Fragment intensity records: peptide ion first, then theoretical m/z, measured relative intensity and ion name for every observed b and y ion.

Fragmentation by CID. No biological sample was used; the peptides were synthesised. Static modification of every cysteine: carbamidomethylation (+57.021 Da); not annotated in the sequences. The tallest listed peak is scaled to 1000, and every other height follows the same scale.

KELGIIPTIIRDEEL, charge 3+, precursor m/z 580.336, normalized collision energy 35
261.145/20 y2
327.713/20 b6++
387.703/20 y6++
426.763/20 b8++
444.245/20 y7++
483.305/110 b9++
505.214/40 y4
539.847/60 b10++
541.334/130 b5
543.295/340 y9++
599.838/50 y10++
617.898/100 b11++
654.419/380 b6
656.380/20 y11++
661.315/60 y5
675.411/20 b12++
739.932/250 b13++
741.432/30 y13++
774.399/130 y6
804.454/1000 b14++
805.954/220 y14++
852.519/20 b8
887.483/10 y7
965.603/20 b9
1085.584/20 y9

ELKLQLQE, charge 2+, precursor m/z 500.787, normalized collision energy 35
148.060/481 y1
242.660/404 b4++
243.134/173 b2
276.119/827 y2
306.689/19 b5++
363.231/135 b6++
371.229/192 b3
379.724/212 y6++
389.203/1000 y3
427.261/269 b7++
436.266/289 y7++
484.313/192 b4
517.262/212 y4
612.372/308 b5
630.346/481 y5
725.456/308 b6
758.441/461 y6
853.514/423 b7

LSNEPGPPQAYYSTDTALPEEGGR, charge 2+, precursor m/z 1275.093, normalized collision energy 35
418.204/40 y4
644.300/750 y6
757.384/160 y7
828.421/80 y8
920.447/30 b9
929.469/150 y9
976.455/170 y18++
991.484/30 b10
1044.496/130 y10
1053.492/1000 y20++
1118.014/60 y21++
1145.543/50 y11
1154.548/40 b11
1232.575/190 y12
1317.611/50 b12
1395.639/120 y13
1505.691/30 b14
1558.702/100 y14
1620.718/60 b15
1629.739/60 y15
1721.765/30 b16
1792.802/80 b17
1854.850/20 y17
1905.886/360 b18
1951.903/40 y18

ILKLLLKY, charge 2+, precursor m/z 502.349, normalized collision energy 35
182.081/310 y1
227.175/300 b2
234.681/10 b4++
268.676/20 y4++
310.176/280 y2
325.218/10 y5++
355.270/140 b3
389.265/660 y6++
411.812/700 b7++
423.260/230 y3
445.807/310 y7++
468.354/390 b4
536.344/240 y4
581.438/300 b5
649.428/520 y5
694.523/910 b6
777.523/1000 y6
822.617/440 b7
890.607/160 y7

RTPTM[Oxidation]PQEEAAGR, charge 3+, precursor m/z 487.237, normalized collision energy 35
232.140/50 y2
258.156/20 b2
302.150/90 b5++
303.178/100 y3
316.654/20 y6++
350.676/10 b6++
355.209/40 b3
374.215/160 y4
414.705/190 b7++
429.209/1000 y8++
456.257/50 b4
479.227/210 b8++
503.257/270 y5
543.748/210 b9++
579.266/180 b10++
601.777/40 y11++
603.292/730 b5
614.785/90 b11++
632.300/370 y6
643.296/20 b12++
760.358/10 y7
828.403/30 b7
857.411/180 y8

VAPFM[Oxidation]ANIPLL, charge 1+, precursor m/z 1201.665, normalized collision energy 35
562.269/10 b5
569.366/10 y5
633.307/20 b6
747.349/40 b7
860.433/1000 b8
957.486/20 b9
1031.559/310 y9
1070.570/210 b10

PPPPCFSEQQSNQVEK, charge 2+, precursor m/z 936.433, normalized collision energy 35
375.224/20 y3
617.325/10 y5
696.317/10 b6
704.357/20 y6
783.349/10 b7
790.854/60 y13++
832.416/20 y7
839.380/1000 y14++
887.907/340 y15++
912.392/40 b8
960.474/20 y8
1040.451/30 b9
1089.517/10 y9
1168.509/40 b10
1176.549/30 y10
1255.541/20 b11
1323.618/20 y11
1369.584/20 b12
1497.643/20 b13
1580.701/30 y13
1596.711/50 b14
1677.754/110 y14
1725.754/30 b15

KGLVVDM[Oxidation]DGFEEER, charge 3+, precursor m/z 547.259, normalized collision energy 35
175.119/70 y1
281.627/70 y4++
299.208/20 b3
304.162/160 y2
355.161/160 y5++
380.207/90 b7++
383.672/70 y6++
398.276/180 b4
433.204/560 y3
437.721/100 b8++
441.185/60 y7++
466.231/380 b9++
497.345/270 b5
514.703/60 y8++
539.766/250 b10++
562.247/1000 y4
572.217/170 y9++
604.287/360 b11++
612.372/130 b6
621.751/90 y10++
668.808/110 b12++
671.285/20 y11++
709.315/300 y5
733.329/90 b13++
756.338/20 y13++
759.407/40 b7
766.337/90 y6
874.434/50 b8
881.364/60 y7
931.455/140 b9
1078.524/50 b10

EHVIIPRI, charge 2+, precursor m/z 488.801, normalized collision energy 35
249.674/70 y4++
267.109/380 b2
288.203/20 y2
366.177/540 b3
385.256/690 y3
423.253/100 b7++
424.279/160 y7++
498.340/600 y4
592.345/110 b5
611.424/1000 y5
710.492/800 y6

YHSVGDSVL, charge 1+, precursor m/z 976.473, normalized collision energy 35
301.130/80 b2
388.162/50 b3
487.230/40 b4
490.251/10 y5
544.251/40 b5
589.319/70 y6
659.278/240 b6
676.351/150 y7
746.310/180 b7
813.410/50 y8
845.379/1000 b8

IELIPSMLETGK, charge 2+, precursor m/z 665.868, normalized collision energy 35
243.134/130 b2
356.218/270 b3
431.721/20 y8++
469.302/270 b4
544.805/20 y10++
765.381/10 y7
862.434/1000 y8
975.518/90 y9
1088.602/150 y10

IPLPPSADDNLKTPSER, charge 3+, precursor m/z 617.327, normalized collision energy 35
211.144/50 b2
324.228/50 b3
472.762/30 y8++
488.246/30 y4
530.275/60 y9++
587.789/10 y10++
589.294/50 y5
605.366/50 b6
666.823/20 y12++
715.350/190 y13++
717.389/20 y6
763.876/1000 y14++
791.430/20 b8
820.418/170 y15++
868.944/80 y16++
906.457/10 b9
1133.584/10 b11

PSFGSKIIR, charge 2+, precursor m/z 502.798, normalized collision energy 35
175.119/190 y1
185.092/110 b2
288.203/130 y2
308.711/30 y5++
332.160/100 b3
337.221/60 y6++
359.200/30 b7++
389.182/120 b4
401.287/220 y3
410.756/1000 y7++
415.742/50 b8++
454.272/1000 y8++
476.214/140 b5
529.382/140 y4
604.309/90 b6
616.414/180 y5
673.436/580 y6
717.393/60 b7
820.504/480 y7
830.477/130 b8
907.536/200 y8